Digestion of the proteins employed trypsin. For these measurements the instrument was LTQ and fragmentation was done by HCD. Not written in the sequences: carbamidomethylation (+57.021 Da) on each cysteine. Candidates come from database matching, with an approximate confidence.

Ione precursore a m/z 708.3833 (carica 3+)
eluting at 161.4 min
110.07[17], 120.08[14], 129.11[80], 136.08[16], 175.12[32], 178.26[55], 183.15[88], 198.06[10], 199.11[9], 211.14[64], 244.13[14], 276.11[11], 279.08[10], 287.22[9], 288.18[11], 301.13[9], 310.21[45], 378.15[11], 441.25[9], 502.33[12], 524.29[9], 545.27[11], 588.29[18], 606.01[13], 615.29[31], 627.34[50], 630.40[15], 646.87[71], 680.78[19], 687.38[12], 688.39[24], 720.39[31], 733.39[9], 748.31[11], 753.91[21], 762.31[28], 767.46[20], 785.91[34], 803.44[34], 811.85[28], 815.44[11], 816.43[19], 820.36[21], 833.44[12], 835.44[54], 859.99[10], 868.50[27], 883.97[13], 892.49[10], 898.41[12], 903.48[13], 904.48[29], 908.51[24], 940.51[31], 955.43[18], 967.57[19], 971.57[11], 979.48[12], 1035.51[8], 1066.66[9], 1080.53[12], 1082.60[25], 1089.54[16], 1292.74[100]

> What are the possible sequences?
#1 SGVPIVMM[+15.9949]PLDVTHQLLTR (0.95)
#2 SGVPIVM[+15.9949]MPLDVTHQLLTR (0.05)
These differ only in where the modification sits.

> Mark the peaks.
175.12 = y(1); 502.33 = y(4); 630.40 = y(5); 767.46 = y(6); 868.50 = y(7); 967.57 = y(8); 1082.60 = y(9); 1292.74 = y(11); 646.87 = y(11)(2+); 720.39 = y(12)(2+); 785.91 = y(13)(2+); 835.44 = y(14)(2+); 940.51 = y(16)(2+); 627.34 = y(16)(3+); 244.13 = b(3); 688.39 = y(12)-CH4SO(2+); 753.91 = y(13)-CH4SO(2+); 803.44 = y(14)-CH4SO(2+); 908.51 = y(16)-CH4SO(2+); 310.21 = VPI internal; 378.15 = VMM[+15.9949] internal; 441.25 = PIVM internal; 588.29 = PIVMM[+15.9949] internal; 110.07 = imm H